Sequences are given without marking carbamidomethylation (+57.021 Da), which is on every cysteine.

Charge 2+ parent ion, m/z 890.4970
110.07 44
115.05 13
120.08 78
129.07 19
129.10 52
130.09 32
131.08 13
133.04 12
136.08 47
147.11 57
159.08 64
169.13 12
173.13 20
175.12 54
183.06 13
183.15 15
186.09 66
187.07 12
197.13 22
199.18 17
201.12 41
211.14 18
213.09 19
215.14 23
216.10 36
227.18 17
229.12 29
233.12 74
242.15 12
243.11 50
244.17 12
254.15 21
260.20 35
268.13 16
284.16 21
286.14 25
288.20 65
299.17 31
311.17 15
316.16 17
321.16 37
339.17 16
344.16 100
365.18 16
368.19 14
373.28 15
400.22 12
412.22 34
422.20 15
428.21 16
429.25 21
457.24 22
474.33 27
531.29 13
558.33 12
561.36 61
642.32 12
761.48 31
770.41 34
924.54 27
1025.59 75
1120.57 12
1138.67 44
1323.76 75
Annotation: 147.11 [y1 +K], 260.20 [y2 +L], 373.28 [y3 +L], 474.33 [y4 +T], 561.36 [y5 +S], 761.48 [y7 +SI], 924.54 [y8 +Y], 1025.59 [y9 +T], 1138.67 [y10 +L], 1323.76 [y12 +GQ], 159.08 [b2 +TG], 216.10 [b3 +G], 344.16 [b4 +Q], 457.24 [b5 +L], 642.32 [b7 +GQ], 129.10 [y1-H2O], 130.09 [y1-NH3], 131.08 [a2], 316.16 [a4], 429.25 [a5], 243.11 [internal-GGQ], 299.17 [internal-GQL], 400.22 [internal-GQLT], 136.08 [immonium Y]
ID: TGGQLGQLTYSISTLLK (very strong, 99%)
PTMs: none; Calculated mass: 1778.9778 Da; Precursor error: +0.9 ppm; Bonds covered: 13 of 16; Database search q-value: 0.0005; Protein match: Extended synaptotagmin-1 isoform X1 (LOC118262409, A0A9R0EFH1); Protein's organism: Spodoptera frugiperda; Residues whose order the peaks leave open: T1-G2, G6-Q7, S11-I12

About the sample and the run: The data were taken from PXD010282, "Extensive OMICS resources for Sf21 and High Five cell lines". The study's record names Spodoptera frugiperda and Trichoplusia ni. Conditions of this sample: strain: Sf21; material: cells; extract: tryptic peptides, high pH reversed-phase prefractionated; method: MaxQuant Andromeda peak list, HCD FTMS. Protein cleavage by trypsin. Note that fragments of known charge are reported as if singly charged.